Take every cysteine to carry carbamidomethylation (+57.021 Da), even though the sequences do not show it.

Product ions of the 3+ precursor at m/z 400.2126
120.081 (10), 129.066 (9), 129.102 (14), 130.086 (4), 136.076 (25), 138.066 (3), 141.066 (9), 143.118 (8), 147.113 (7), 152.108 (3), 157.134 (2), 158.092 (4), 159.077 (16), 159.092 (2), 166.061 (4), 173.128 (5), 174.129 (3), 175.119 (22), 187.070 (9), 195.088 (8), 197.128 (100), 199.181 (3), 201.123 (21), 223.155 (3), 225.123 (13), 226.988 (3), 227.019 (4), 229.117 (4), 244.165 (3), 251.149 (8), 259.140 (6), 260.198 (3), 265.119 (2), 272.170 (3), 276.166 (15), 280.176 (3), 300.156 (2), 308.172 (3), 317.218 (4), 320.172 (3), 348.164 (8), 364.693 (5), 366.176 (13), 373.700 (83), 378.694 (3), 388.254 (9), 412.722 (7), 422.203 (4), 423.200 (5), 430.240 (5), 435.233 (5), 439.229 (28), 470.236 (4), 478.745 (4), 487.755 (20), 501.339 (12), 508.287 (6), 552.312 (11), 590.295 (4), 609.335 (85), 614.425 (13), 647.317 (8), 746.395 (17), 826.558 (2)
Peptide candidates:
- [-18.0106]-ELDLHGLYTR - 0.75
Matched peaks: 175.12 is y1; 276.17 is y2; 439.23 is y3; 552.31 is y4; 609.34 is y5; 746.40 is y6; 373.70 is y6++; 430.24 is y7++; 487.76 is y8++; 225.12 is b2; 590.30 is b5; 647.32 is b6; 158.09 is y1-NH3; 259.14 is y2-NH3; 422.20 is y3-NH3; 364.69 is y6-H2O++; 478.75 is y8-H2O++; 197.13 is a2; 195.09 is internal HG; 201.12 is internal LD-CO; 223.16 is internal LH-CO; 229.12 is internal LD; 251.15 is internal LH; 265.12 is internal YT; 308.17 is internal LHG; 366.18 is internal DLH; 423.20 is internal DLHG; 136.08 is Y immonium

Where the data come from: The sample originates from Homo sapiens. The sample was digested using trypsin. The instrument was Orbitrap Exploris 480, and the fragmentation method was HCD.